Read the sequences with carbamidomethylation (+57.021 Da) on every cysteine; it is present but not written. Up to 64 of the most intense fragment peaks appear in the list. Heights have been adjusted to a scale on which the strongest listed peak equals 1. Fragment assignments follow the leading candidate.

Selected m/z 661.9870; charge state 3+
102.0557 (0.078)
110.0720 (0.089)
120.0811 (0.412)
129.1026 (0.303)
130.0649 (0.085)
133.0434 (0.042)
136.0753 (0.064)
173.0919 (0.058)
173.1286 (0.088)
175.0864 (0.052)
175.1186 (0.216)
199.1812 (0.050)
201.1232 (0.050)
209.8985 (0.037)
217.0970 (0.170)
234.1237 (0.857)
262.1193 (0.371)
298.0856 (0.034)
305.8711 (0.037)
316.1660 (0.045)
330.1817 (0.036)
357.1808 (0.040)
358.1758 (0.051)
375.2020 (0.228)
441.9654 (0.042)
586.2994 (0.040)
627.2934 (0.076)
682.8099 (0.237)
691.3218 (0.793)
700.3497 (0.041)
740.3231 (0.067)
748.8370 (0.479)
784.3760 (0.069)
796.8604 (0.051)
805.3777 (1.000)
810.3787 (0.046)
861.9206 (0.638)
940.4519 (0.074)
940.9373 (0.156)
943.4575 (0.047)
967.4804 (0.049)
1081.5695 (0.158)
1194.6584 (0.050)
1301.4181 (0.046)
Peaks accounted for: y1 at 175.1186 | y10 2+ at 627.2934 | y11 2+ at 691.3218 | y12 2+ at 748.8370 | y13 2+ at 805.3777 | y14 2+ at 861.9206 | b2 at 262.1193 | b3 at 375.2020 | y5-NH3 at 586.2994 | y6-NH3 at 700.3497 | y11-NH3 2+ at 682.8099 | y12-NH3 2+ at 740.3231 | y13-NH3 2+ at 796.8604 | b3-NH3 at 358.1758 | a2 at 234.1237 | Imm-F at 120.0811 | Imm-C(cam) at 133.0434 | Imm-Y at 136.0753
Proposed sequence: NFILDQCNVYNSGQRR
Probability: 0.90
Modifications: only the fixed ones | Explained intensity: 74% | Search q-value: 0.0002 | Source protein: Heterogeneous nuclear ribonucleoprotein U-like protein 2 (HNRNPUL2, Q1KMD3) | Observed mass: 1982.939 Da

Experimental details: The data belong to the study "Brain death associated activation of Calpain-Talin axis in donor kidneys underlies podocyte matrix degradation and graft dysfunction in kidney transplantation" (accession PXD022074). The sample is from Homo sapiens. Conditions of this sample: run type: fraction series; material: kidney cortex biopsy, pooled; fraction: gel slice 08. Digestion was done with trypsin. Mass spectrometer used: Q Exactive HF.